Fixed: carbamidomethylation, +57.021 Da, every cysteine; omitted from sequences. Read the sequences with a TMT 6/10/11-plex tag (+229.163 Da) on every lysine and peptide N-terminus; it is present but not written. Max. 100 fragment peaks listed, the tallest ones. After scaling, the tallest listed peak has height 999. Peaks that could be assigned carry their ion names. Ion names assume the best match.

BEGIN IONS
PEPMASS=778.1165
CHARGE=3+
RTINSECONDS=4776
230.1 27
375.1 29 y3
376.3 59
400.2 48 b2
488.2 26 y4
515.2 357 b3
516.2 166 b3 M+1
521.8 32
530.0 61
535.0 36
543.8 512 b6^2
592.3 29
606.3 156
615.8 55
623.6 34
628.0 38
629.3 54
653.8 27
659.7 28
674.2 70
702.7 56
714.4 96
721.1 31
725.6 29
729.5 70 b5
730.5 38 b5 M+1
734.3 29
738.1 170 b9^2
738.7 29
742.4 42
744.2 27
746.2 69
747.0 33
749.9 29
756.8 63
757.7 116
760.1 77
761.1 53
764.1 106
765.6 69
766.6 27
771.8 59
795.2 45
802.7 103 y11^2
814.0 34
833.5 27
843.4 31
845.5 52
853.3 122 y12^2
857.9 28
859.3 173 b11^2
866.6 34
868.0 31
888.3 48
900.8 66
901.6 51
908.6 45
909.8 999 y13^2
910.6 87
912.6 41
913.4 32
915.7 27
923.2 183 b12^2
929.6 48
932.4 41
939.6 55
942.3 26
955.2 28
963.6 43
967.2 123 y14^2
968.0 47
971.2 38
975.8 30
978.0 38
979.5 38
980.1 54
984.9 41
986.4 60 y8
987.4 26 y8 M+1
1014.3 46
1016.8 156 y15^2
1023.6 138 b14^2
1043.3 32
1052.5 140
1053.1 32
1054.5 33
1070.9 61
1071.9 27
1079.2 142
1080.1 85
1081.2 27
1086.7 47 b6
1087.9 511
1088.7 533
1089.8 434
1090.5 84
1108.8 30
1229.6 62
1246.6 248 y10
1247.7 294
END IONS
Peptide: AVDLTKPYQNQQLSIR
Conf.: very strong
Mods: only the fixed ones
Intensity explained: 41%
Bonds covered: 12 of 15
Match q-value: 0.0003
Source protein: Serine-rich coiled-coil domain-containing protein 2 (CCSER2, Q9H7U1)
Residues: 247-262
Precursor neutral mass: 2331.328 Da
Order not fixed by the main ion series: P7-Y8, N10-Q11, I15-R16

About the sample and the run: Sampled organism(s): Homo sapiens. The peptides result from digestion with trypsin. MS2 spectra: CID, acquired on Orbitrap Fusion Lumos. The fragment scans are low resolution (about ±0.5 m/z).